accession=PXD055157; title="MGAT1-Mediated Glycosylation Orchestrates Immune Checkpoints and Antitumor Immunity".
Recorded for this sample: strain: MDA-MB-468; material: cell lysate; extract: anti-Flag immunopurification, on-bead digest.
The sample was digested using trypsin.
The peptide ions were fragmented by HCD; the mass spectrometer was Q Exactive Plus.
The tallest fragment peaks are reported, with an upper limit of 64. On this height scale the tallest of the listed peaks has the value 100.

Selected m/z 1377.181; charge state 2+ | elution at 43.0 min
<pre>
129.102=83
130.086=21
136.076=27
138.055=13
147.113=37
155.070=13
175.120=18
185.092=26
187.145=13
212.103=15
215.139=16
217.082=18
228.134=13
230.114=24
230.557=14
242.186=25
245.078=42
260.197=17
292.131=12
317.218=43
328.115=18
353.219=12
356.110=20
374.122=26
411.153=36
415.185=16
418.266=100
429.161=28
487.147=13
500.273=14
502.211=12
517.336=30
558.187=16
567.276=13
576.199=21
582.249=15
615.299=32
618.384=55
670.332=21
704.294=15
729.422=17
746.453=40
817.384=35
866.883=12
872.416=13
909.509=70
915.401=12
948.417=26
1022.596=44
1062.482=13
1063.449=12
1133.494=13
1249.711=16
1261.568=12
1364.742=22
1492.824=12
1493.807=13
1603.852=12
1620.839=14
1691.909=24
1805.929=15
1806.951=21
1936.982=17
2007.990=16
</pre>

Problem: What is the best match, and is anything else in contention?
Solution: LKEEDMAMNAQQDNILYQTVTGLK
Chance of being right: 99%

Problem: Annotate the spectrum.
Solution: y1-H2O = 129.102, y1-NH3 = 130.086, immonium Y = 136.076, y1 = 147.113, internal QT-H2O = 212.103, internal ED-CO = 217.082, internal NI = 228.134, internal QT = 230.114, b2 = 242.186, internal ED = 245.078, y2 = 260.197, internal YQ = 292.131, y3 = 317.218, b3-H2O = 353.219, internal EED-H2O = 356.110, internal EED = 374.122, y4 = 418.266, b4 = 500.273, y5 = 517.336, b5 = 615.299, y6 = 618.384, y7-NH3 = 729.422, y7 = 746.453, b7 = 817.384, y8 = 909.509, b8 = 948.417, y9 = 1022.596, b10 = 1133.494, y11 = 1249.711, b11 = 1261.568, y12 = 1364.742, y13 = 1492.824, y14-NH3 = 1603.852, y14 = 1620.839, y15 = 1691.909, y16 = 1805.929, y17 = 1936.982, y18 = 2007.990

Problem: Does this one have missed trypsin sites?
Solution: Yes, 1; the enzyme did not cut after K2.